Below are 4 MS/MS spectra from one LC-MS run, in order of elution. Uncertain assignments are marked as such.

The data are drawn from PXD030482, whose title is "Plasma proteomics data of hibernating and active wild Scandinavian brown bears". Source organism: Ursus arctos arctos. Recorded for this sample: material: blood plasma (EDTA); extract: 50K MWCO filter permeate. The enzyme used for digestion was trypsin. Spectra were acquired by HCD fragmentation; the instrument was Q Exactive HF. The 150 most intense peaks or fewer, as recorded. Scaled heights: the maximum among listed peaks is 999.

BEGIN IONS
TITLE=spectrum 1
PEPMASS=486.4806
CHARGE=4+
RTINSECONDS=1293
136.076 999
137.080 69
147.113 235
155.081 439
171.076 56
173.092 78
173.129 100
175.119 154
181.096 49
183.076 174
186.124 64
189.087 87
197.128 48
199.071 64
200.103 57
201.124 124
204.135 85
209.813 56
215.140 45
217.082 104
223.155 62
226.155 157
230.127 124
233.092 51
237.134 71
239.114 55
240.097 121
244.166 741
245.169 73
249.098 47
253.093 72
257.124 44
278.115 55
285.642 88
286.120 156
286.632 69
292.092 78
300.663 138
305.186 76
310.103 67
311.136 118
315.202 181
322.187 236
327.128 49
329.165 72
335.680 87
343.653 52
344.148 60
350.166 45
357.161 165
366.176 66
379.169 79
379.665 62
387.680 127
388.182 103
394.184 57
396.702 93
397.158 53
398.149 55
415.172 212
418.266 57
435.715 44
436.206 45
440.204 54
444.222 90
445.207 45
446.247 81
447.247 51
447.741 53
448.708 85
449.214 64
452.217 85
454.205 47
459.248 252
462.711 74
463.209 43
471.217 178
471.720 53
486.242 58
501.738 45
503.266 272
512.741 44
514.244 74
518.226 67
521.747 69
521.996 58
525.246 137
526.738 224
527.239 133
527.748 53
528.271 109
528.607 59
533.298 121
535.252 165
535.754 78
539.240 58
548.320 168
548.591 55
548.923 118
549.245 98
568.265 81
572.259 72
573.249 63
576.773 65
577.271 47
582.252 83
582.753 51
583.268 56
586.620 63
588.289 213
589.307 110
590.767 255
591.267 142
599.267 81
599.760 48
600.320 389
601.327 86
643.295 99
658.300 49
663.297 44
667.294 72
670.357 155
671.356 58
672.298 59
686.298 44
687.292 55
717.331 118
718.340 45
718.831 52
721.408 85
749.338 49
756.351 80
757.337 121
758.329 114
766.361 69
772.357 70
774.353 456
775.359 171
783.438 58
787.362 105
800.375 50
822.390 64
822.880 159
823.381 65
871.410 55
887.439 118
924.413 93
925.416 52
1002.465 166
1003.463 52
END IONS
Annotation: imm. Y 136.076, imm. Y isotope 137.080, y_1 147.113, y_2-H2O 226.155, y_2 244.166, y_2 isotope 245.169, b_2 278.115, int(PGM) 286.120, y_6 2+ 300.663, y_3 315.202, int(PGMA) 357.161, b_6 2+ 394.184, b_3-H2O 397.158, b_3-NH3 398.149, b_3 415.172, y_4 446.247, y_4 isotope 447.247, b_7-NH3 2+ 454.205, b_7 2+ 462.711, b_7 2+ isotope 463.209, y_9-NH3 2+ 501.738, y_5 503.266, b_4 514.244, b_8-NH3 2+ 518.226, b_8 2+ 526.738, b_8 2+ isotope 527.239, int(SWHQ) 539.240, b_9-NH3 2+ 582.252, b_9-NH3 2+ isotope 582.753, b_5-H2O 583.268, b_9 2+ 590.767, b_9 2+ isotope 591.267, y_6 600.320, y_6 isotope 601.327, b_10-H2O 2+ 663.297, b_10 2+ 672.298, b_12 2+ 749.338, y_13-NH3 2+ 756.351, b_6 787.362, b_7 924.413, b_7 isotope 925.416, y_9-NH3 1002.465, y_9-NH3 isotope 1003.463
Peptide: YNHVSWHQQYPGMAPK
Est. probability: 0.75

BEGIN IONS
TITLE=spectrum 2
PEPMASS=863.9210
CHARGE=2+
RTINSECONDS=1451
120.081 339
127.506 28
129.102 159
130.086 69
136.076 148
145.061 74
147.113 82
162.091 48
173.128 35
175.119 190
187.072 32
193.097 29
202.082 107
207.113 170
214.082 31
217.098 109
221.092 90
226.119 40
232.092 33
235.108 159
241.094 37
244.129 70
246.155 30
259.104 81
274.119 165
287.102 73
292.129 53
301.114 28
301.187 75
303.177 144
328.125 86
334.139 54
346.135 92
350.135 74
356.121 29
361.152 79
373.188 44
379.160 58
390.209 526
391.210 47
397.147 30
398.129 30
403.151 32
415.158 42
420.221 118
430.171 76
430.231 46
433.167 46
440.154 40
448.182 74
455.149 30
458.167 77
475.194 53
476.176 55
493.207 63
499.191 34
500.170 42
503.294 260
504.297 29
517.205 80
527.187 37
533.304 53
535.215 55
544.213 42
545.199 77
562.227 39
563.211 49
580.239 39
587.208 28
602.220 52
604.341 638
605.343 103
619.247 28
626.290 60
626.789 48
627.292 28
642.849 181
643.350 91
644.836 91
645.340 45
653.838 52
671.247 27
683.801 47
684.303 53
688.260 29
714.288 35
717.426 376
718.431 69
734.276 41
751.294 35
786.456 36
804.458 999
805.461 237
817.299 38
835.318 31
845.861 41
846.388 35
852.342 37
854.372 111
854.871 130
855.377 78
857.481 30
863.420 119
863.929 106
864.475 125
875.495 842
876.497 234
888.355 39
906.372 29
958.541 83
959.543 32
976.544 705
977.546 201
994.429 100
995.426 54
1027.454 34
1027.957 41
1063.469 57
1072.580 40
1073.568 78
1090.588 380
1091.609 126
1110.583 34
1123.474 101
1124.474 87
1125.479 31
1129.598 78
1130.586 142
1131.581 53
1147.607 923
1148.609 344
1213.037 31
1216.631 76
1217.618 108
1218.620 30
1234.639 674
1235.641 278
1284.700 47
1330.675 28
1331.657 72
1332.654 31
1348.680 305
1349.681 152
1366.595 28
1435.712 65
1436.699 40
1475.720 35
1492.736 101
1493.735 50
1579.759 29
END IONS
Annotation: imm. F 120.081, int(SG) 145.061, y_1 175.119, int(SN) 202.082, a_2 207.113, int(SGS-H2O) 214.082, b_2-H2O 217.098, int(SGS) 232.092, b_2 235.108, int(GSN-H2O) 241.094, y_2 246.155, int(GSN) 259.104, b_3-H2O 274.119, b_3 292.129, y_3 303.177, int(SGSN) 346.135, b_4-H2O 361.152, b_4 379.160, y_4 390.209, y_4 isotope 391.210, b_5-H2O 475.194, b_5-NH3 476.176, b_5 493.207, y_5 503.294, y_5 isotope 504.297, b_6-H2O 562.227, b_6-NH3 563.211, b_6 580.239, y_6 604.341, y_6 isotope 605.343, b_7-H2O 619.247, y_7 717.426, y_7 isotope 718.431, b_8-NH3 734.276, b_8 751.294, y_8 804.458, y_8 isotope 805.461, b_9-NH3 835.318, b_9 852.342, y_9-H2O 857.481, y_9 875.495, y_9 isotope 876.497, y_10-H2O 958.541, y_10-H2O isotope 959.543, y_10 976.544, y_10 isotope 977.546, y_11-H2O 1072.580, y_11-NH3 1073.568, y_11 1090.588, y_12-H2O 1129.598, y_12-NH3 1130.586, y_12-NH3 isotope 1131.581, y_12 1147.607, y_12 isotope 1148.609, y_13-H2O 1216.631, y_13-NH3 1217.618, y_13-NH3 isotope 1218.620, y_13 1234.639, y_13 isotope 1235.641, y_14-H2O 1330.675, y_14-NH3 1331.657, y_14-NH3 isotope 1332.654, y_14 1348.680, y_14 isotope 1349.681, y_15 1435.712, y_16-NH3 1475.720, y_16 1492.736, y_16 isotope 1493.735, y_17 1579.759
Peptide: FSGSNSGNTASLTISGAR
Est. probability: 0.75

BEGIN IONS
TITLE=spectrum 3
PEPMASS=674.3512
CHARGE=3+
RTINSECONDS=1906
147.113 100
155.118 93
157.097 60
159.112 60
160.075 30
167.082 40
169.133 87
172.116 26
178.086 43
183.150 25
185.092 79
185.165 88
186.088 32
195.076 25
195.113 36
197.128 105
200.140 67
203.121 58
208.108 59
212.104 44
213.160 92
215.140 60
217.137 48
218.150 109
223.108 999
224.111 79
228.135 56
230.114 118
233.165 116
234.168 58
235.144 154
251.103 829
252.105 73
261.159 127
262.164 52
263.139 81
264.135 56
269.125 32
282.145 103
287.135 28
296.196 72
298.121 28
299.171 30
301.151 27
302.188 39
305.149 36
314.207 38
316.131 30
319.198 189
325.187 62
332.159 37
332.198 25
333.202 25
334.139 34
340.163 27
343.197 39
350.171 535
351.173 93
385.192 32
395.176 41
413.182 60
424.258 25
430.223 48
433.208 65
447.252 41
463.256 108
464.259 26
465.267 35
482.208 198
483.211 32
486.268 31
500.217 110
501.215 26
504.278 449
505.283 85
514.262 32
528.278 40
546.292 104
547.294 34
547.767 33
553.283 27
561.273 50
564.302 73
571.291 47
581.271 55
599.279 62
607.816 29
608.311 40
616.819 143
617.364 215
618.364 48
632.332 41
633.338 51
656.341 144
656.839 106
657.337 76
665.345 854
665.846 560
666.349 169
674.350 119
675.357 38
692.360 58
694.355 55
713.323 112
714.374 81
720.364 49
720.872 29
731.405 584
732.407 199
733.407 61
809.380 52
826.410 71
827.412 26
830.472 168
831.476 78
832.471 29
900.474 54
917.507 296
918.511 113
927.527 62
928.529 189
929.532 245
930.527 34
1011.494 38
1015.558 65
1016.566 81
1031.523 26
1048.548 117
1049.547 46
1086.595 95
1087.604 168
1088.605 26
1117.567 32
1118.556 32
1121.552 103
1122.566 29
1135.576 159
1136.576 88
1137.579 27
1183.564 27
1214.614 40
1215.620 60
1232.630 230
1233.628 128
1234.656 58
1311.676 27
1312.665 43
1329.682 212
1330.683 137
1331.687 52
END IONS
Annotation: y_1 147.113, int(PS-CO) 157.097, int(PS-H2O) 167.082, int(PS) 185.092, int(VL-CO) 185.165, int(GQ) 186.088, int(PP) 195.113, int(LT-H2O) 197.128, y_2-H2O 200.140, int(TQ-H2O) 212.104, int(VL) 213.160, int(LT) 215.140, y_2 218.150, a_2 223.108, a_2 isotope 224.111, int(NL) 228.135, int(TQ) 230.114, int(YV-CO) 235.144, b_2 251.103, b_2 isotope 252.105, int(YV) 263.139, int(PPS-H2O) 264.135, int(GQT-H2O) 269.125, int(PPS) 282.145, int(GQT) 287.135, int(VLT-H2O) 296.196, int(PSM-H2O) 298.121, int(LGQ) 299.171, int(SVN) 301.151, int(VLT) 314.207, int(PSM) 316.131, y_3 319.198, int(LTQ-H2O) 325.187, b_3-H2O 332.159, int(LTQ) 343.197, b_3 350.171, b_3 isotope 351.173, int(PPSM) 413.182, y_4 447.252, b_4 463.256, b_4 isotope 464.259, y_5-H2O 486.268, int(PPSMS) 500.217, int(PPSMS) isotope 501.215, y_5 504.278, y_5 isotope 505.283, b_5-H2O 546.292, b_5-H2O isotope 547.294, b_5 564.302, y_12-H2O 2+ 607.816, y_12-NH3 2+ 608.311, y_12 2+ 616.819, y_6 617.364, y_6 isotope 618.364, y_13-H2O 2+ 656.341, y_13-H2O 2+ isotope 656.839, y_13-H2O 2+ 2nd isotope 657.337, y_13 2+ 665.345, y_13 2+ isotope 665.846, y_13 2+ 2nd isotope 666.349, parent 3+ 674.350, b_6 692.360, y_7-NH3 714.374, y_14-H2O 2+ 720.364, y_14-H2O 2+ isotope 720.872, y_7 731.405, y_7 isotope 732.407, y_7 2nd isotope 733.407, y_8 830.472, y_8 isotope 831.476, y_9-NH3 900.474, y_9 917.507, y_9 isotope 918.511, y_10-NH3 1031.523, y_10 1048.548, y_10 isotope 1049.547, y_11-H2O 1117.567, y_11-NH3 1118.556, y_11 1135.576, y_11 isotope 1136.576, y_11 2nd isotope 1137.579, y_12-H2O 1214.614, y_12-H2O isotope 1215.620, y_12 1232.630, y_12 isotope 1233.628, y_13-H2O 1311.676, y_13-NH3 1312.665, y_13 1329.682, y_13 isotope 1330.683, y_13 2nd isotope 1331.687
Peptide: SYVLTQPPSMSVNLGQTAK
Est. probability: 0.99
Mass error: +0.9 ppm; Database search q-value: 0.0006

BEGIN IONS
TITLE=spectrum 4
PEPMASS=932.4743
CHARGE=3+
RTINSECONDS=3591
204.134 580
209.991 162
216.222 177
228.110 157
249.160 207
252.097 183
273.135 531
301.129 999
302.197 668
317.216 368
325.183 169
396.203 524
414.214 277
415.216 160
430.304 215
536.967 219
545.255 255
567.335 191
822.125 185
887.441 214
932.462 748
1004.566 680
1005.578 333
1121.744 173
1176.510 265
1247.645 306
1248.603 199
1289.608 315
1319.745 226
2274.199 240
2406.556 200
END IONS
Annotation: y_2 204.134, b_4 2+ 273.135, b_2 301.129, y_3 317.216, b_3-H2O 396.203, b_3 414.214, b_3 isotope 415.216, y_4 430.304, b_4 545.255, b_7 887.441, y_9 1004.566, y_9 isotope 1005.578, b_10 1176.510, b_11 1289.608
Peptide: HYLMWGVSSDLWGEKPNISYIIGK isolated at M+2
Est. probability: 0.90
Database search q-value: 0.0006